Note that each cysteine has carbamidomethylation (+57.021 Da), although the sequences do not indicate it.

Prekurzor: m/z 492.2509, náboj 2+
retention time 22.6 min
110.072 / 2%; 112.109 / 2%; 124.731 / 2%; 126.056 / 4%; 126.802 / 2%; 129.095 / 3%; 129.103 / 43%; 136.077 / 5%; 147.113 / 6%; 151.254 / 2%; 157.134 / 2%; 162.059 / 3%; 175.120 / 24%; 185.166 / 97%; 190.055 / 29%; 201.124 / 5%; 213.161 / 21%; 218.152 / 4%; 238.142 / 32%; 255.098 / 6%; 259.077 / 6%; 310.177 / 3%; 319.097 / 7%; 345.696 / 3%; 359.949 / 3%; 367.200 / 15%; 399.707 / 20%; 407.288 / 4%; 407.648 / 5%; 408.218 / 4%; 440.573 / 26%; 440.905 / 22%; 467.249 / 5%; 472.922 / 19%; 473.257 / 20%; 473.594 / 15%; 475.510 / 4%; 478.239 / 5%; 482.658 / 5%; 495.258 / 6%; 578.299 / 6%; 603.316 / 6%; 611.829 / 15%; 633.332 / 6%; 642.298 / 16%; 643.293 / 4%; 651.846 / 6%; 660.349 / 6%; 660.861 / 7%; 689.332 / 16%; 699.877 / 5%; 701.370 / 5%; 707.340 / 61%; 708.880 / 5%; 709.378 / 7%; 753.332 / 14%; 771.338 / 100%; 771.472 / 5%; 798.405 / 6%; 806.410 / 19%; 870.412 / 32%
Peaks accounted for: y1 +K (147.113), y2 +Y (310.177), y3 +G (367.200), y4 +Q (495.258), y5 +M[Oxidation] (642.298), y6 +E (771.338), y7 +V (870.412), b2 +LV (213.161), y1-H2O (129.103), y5-CH4SO (578.299), y6-CH4SO (707.340), y6-H2O (753.332), y7-CH4SO (806.410), a2 (185.166), imm(Y) (136.077)
Potential peptides:
  LVEM[Oxidation]QGYK, probability 0.99
Mods: oxidation on M4
Molecular formula: C43H70N10O14S
Theoretical neutral mass: 982.4794 Da
Cleavages seen: 7 of 7
Protein: Mitofusin-1 (MFN1, Q8IWA4)
Organism: Homo sapiens

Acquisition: The sample comes from Homo sapiens. The experiment used HCD for fragmentation.